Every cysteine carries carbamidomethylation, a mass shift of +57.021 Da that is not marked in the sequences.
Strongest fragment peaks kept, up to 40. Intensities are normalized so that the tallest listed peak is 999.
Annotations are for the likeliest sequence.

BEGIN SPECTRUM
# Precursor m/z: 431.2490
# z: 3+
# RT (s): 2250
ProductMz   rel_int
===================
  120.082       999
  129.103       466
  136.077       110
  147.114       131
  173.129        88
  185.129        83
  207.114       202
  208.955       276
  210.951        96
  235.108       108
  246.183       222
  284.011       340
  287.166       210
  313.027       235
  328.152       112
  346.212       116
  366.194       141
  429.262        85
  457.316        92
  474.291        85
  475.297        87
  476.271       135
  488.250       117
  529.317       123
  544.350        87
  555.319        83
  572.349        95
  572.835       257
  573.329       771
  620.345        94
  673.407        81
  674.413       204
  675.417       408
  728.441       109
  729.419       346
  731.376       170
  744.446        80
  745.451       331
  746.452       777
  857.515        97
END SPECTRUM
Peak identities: 120.082 [immonium F] | 573.329 [y5+] | 129.103 [y1-H2O+] | 729.419 [y7+] | 572.835 [y11++] | 246.183 [y2+] | 287.166 [y5++] | 207.114 [a2+] | 476.271 [y4+] | 147.114 [y1+] | 529.317 [y10++] | 328.152 [internal PTE] | 235.108 [b2+] | 857.515 [y8+] | 620.345 [b6+] | 429.262 [y8++] | 555.319 [y5-H2O+]
Best candidate: FSSLKGVPTEVK
Conf.: 0.99
Mods: none
Calculated mass: 1290.7184 Da
Mass error: +5.3 ppm
Species: Homo sapiens
Order taken from the database: S3-L4, T9-E10

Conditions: Species sampled: Homo sapiens. Proteolysis was carried out with trypsin. These are HCD spectra.